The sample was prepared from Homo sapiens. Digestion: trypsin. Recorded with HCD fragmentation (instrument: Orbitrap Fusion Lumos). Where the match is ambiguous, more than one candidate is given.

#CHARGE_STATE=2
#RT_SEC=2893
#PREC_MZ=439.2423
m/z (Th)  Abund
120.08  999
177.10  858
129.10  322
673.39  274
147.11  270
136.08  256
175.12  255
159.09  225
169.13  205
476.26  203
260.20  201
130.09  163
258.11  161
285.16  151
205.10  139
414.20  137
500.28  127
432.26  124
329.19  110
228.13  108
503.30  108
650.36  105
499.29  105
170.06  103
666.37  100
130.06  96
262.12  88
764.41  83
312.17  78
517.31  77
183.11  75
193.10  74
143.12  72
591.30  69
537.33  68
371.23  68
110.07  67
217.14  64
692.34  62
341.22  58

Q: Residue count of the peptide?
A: Residue count: 8.

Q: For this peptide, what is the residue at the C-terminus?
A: Lysine, symbol K.

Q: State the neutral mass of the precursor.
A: 876.470 Da [(m/z − 1.00728) × 2].

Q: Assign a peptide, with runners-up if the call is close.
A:
1) GFGVQELK - firm

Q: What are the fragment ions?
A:
m/z 120.08: imm F
m/z 129.10: y1-18
m/z 130.09: y1-17
m/z 147.11: y1
m/z 177.10: a2
m/z 205.10: b2
m/z 228.13: int(VQ)
m/z 258.11: int(QE)
m/z 260.20: y2
m/z 262.12: b3
m/z 285.16: int(GVQ)
m/z 371.23: y3-18
m/z 414.20: int(GVQE)
m/z 499.29: y4-18
m/z 500.28: y4-17
m/z 673.39: y6

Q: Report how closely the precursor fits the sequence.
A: The calculated value is m/z 439.2425, and the resulting error is -0.5 ppm.

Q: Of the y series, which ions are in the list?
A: y1, y2 and y6.

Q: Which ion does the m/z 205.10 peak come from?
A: Peak at m/z 205.10, assigned b2: the first 2 residues (GF), charge 1+.

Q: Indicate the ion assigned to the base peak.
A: That's imm F at m/z 120.08, in other words the immonium ion of phenylalanine.